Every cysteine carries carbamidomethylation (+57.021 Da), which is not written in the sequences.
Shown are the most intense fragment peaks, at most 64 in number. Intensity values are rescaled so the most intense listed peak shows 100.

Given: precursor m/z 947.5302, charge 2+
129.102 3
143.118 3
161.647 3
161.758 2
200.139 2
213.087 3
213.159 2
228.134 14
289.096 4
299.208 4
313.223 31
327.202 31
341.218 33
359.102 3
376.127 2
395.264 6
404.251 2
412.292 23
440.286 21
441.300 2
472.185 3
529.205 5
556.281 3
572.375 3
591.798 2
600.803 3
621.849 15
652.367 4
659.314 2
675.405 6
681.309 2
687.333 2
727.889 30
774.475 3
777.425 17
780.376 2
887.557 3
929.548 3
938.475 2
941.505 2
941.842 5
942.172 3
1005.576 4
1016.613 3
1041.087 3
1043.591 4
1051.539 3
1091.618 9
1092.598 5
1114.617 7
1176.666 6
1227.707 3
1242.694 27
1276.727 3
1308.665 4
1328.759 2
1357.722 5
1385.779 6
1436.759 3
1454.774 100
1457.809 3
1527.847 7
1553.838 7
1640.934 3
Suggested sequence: LGGIVPDPEEIVSALKEK
Chance of being right: 0.99
Close rivals: none close
Chemical formula: C85H144N20O28
Monoisotopic mass: 1893.0459 Da
Precursor mass error: -0.0 ppm
Explained intensity: 73%
Bond coverage: 9 of 17
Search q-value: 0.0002
Neutral mass: 1893.046 Da
Annotation:
129.102 → y1-H2O
143.118 → a2
200.139 → a3
213.087 → internal PD
213.159 → internal IV
228.134 → b3
313.223 → a4
327.202 → internal GGIV
341.218 → b4
404.251 → y3
412.292 → a5
440.286 → b5
621.849 → y11²⁺
652.367 → b7
675.405 → y6
681.309 → internal PDPEEI
727.889 → y13²⁺
774.475 → y7
777.425 → y14²⁺
887.557 → y8
1242.694 → y11
1357.722 → y12
1436.759 → y13-H2O
1454.774 → y13
1553.838 → y14

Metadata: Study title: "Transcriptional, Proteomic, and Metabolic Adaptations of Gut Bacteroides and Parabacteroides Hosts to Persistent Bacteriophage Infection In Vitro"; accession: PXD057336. Proteins were subjected to digestion with trypsin. Fragmentation: HCD; instrument: Orbitrap Exploris 480.